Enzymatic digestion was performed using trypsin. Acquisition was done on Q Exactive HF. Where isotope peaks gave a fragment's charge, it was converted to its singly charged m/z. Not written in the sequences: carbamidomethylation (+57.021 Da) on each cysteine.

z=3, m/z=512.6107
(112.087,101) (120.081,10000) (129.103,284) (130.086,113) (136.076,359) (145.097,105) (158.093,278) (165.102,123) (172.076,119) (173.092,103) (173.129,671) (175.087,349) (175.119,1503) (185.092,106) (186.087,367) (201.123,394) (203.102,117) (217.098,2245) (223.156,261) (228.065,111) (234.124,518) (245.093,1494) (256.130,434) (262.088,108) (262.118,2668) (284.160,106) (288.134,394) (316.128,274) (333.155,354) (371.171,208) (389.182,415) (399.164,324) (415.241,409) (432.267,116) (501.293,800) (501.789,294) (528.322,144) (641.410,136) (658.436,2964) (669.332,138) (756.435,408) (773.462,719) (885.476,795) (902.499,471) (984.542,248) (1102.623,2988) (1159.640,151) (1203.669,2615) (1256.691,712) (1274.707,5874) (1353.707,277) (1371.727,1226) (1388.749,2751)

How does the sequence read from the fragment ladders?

A precursor at m/z 512.6107 with charge 3+ means a neutral mass of 1534.810 Da.

y series, reading in from the C-terminus, initial value water plus a proton (19.018):
y1 175.119: +156.101 = R
y3 432.267: +257.148 = perhaps E + K, or R + T (order unknown)
y5 658.436: +226.169 = tentatively L/I + L/I
y6 773.462: +115.026 = D
y7 902.499: +129.037 = E
y9 1102.623: +200.124 = perhaps L/I + S, or T + V (order unknown)
y10 1203.669: +101.046 = T
y11 1274.707: +71.038 = A
y12 1388.749: +114.042 = N
From the last y ion up to MH+: 147.07 = F

b ions: N-terminus first, starting mass one proton (1.007):
b2 262.118: +261.111 = perhaps F + N (order unknown)
b3 333.155: +71.037 = A

That gives FNAT[200.124]ED[226.169][257.148]R; these steps do not settle the rest.

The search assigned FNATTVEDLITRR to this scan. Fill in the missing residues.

200.124: TV, 200.116 by calculation
226.169: LI, 226.168 by calculation
257.148: TR, 257.149 by calculation
Its calculated mass is 1534.810 Da, and the precursor gives 1534.810.

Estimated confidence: 99%
Peak assignments: 175.119 is y1, 432.267 is y3, 658.436 is y5, 773.462 is y6, 902.499 is y7, 501.293 is y8(2+), 1102.623 is y9, 1203.669 is y10, 1274.707 is y11, 1388.749 is y12, 262.118 is b2, 333.155 is b3, 158.093 is y1-17, 415.241 is y3-17, 528.322 is y4-17, 641.410 is y5-17, 756.435 is y6-17, 885.476 is y7-17, 984.542 is y8-17, 1256.691 is y11-18, 1371.727 is y12-17, 245.093 is b2-17, 316.128 is b3-17, 234.124 is a2, 145.097 is internal-AT-28, 173.092 is internal-AT, 173.129 is internal-TV-28, 185.092 is internal-TT-18, 186.087 is internal-NA, 201.123 is internal-TV, 203.102 is internal-TT, 112.087 is imm(R-17), 120.081 is imm(F)